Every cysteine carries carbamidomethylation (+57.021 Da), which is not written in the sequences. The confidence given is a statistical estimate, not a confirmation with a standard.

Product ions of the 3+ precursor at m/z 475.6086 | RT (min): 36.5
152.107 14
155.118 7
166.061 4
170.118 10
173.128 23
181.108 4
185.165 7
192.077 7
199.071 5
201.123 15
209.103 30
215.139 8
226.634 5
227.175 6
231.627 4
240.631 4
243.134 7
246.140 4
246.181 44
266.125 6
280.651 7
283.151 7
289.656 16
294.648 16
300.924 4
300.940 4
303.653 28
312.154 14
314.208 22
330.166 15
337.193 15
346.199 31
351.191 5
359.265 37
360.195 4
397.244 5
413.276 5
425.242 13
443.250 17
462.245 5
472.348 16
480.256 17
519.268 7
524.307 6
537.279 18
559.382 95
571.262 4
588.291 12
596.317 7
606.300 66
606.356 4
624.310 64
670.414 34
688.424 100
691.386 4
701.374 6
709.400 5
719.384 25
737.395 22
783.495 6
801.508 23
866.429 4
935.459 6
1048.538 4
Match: AHGK[+86.0368]GSLESILVK - fairly confident
Elemental formula: C63H109N17O20 | Calculated monoisotopic mass: 1423.8035 Da | Error: +0.3 ppm | Bonds covered: 10 of 12
Annotation:
- int SL-28, 173.128
- a2, 181.108
- int SL, 201.123
- b2, 209.103
- int LE-28, 215.139
- int IL, 227.175
- b4-18^2, 231.627
- b4^2, 240.631
- int LE, 243.134
- y2, 246.181
- b3, 266.125
- b6-18^2, 303.653
- int SLE-18, 312.154
- int SIL, 314.208
- int SLE, 330.166
- y3, 359.265
- b7-18^2, 360.195
- int SILV, 413.276
- int LESI, 443.250
- b4-18, 462.245
- y4, 472.348
- b4, 480.256
- b5-18, 519.268
- b5, 537.279
- y5, 559.382
- a6, 596.317
- b6-18, 606.300
- b6, 624.310
- y6-18, 670.414
- y6, 688.424
- a7, 709.400
- b7-18, 719.384
- b7, 737.395
- y7-18, 783.495
- y7, 801.508
- b8, 866.429
- b9-18, 935.459
- b10-18, 1048.538

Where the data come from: Experimental condition: organism: Botrytis cinerea; strain: B05.10; material: mycelium; genotype: wild type; medium: YEPD; extract: anti-lactyllysine enriched tryptic peptides. Proteins were digested with trypsin. Spectra were acquired by HCD fragmentation; the instrument was Q Exactive HF.